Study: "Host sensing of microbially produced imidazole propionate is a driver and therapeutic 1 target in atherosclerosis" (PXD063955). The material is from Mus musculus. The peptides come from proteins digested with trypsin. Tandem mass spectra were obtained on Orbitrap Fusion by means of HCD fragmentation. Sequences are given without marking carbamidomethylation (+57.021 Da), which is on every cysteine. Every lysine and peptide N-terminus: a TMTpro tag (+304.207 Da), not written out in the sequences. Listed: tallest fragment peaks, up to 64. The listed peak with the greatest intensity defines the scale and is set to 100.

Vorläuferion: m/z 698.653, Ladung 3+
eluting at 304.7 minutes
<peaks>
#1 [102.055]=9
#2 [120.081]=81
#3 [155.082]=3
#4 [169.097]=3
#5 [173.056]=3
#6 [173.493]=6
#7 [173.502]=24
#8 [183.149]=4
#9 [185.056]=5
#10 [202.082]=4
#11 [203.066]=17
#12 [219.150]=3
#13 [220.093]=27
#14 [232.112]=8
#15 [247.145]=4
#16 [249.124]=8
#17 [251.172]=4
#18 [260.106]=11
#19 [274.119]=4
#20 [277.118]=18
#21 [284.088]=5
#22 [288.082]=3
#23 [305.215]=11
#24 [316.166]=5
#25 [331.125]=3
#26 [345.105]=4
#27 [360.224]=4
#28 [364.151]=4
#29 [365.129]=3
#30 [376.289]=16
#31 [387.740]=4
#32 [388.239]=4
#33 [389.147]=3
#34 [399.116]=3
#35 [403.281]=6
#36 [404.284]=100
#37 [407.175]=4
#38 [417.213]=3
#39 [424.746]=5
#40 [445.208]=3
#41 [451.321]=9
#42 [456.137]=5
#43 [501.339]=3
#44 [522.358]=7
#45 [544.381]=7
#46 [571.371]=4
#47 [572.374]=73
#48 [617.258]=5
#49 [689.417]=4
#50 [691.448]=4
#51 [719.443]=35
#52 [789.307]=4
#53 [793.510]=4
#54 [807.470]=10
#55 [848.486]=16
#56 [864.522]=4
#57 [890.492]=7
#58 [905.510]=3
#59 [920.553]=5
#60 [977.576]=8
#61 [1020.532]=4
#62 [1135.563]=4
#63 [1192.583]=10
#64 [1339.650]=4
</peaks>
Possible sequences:
- VPAFEGDDGFCVFESN, probability 0.99
Modified residues: only the fixed ones | Formula: C87[13C]7H133N19[15N]2O31S | Monoisotopic mass: 2092.9373 Da | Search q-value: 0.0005 | Taxon: Mus musculus | Precursor neutral mass: 2092.937 Da | Peptide ends: one end was not made by the enzyme | Residues the ladder does not order: C11-E14, S15-N16
Peak assignments:
ion	m/z
immonium E	102.055
immonium F	120.081
internal-PA	169.097
internal-GD	173.056
y2-18	202.082
y2-17	203.066
internal-VF-28	219.150
y2	220.093
internal-CV-28	232.112
internal-VF	247.145
internal-FE-28	249.124
internal-CV	260.106
internal-FE	277.118
internal-GDD	288.082
whole tag	305.215
internal-PAF	316.166
y3-18	331.125
internal-GDDG	345.105
internal-FES	364.151
internal-GFC	365.129
a1	376.289
b1	404.284
internal-FCV	407.175
internal-PAFE	445.208
b2	501.339
a3	544.381
b3	572.374
internal-PAFEGD	617.258
a4	691.448
b4	719.443
b5	848.486
b6	905.510
b7	1020.532
b8	1135.563
b9	1192.583
b10	1339.650